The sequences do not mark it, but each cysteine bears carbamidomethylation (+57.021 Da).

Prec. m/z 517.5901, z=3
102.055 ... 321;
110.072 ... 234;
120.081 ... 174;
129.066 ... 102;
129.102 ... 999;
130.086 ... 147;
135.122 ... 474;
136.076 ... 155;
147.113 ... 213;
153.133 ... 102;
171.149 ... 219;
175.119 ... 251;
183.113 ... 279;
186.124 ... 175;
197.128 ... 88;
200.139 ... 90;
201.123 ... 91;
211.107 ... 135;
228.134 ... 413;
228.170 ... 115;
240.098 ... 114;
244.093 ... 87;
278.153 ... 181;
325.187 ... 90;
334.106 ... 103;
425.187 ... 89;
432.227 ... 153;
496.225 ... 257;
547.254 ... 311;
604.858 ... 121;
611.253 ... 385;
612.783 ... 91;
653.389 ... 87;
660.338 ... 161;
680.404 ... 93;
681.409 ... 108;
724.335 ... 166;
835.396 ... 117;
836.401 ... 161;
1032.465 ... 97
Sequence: LNVKNEELDAM[+15.9949]MK [very likely] or LNVKNEELDAMM[+15.9949]K [long shot]
Same sequence; the site is what is uncertain.
Elemental formula: C64H111N17O23S2
Theoretical neutral mass: 1549.7480 Da
Explained intensity: 56%
Neutral mass: 1549.748 Da
Order not shown by the fragments: L1-N2, K4-E7
Annotation (best match):
- 129.102: y1-H2O
- 228.134: b2
- 611.253: y5
- 102.055: immonium E
- 547.254: y5-CH4SO
- 496.225: y4
- 147.113: y1
- 278.153: y2
- 724.335: y6
- 660.338: y6-CH4SO
- 432.227: y4-CH4SO
- 130.086: y1-NH3
- 211.107: b2-NH3
- 334.106: int(DAM[+15.9949])
- 1032.465: y9-CH4SO
- 612.783: y10++
- 200.139: a2
- 425.187: y3

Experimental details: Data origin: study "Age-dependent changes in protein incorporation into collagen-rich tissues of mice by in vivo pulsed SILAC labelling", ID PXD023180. organism=Mus musculus. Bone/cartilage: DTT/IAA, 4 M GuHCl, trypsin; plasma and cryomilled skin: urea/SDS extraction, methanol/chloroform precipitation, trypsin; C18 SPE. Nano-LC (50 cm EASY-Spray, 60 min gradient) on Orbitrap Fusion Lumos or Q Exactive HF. Sample conditions: treatment: pulsed SILAC heavy lysine diet. The protease here was trypsin. Fragmentation method: HCD.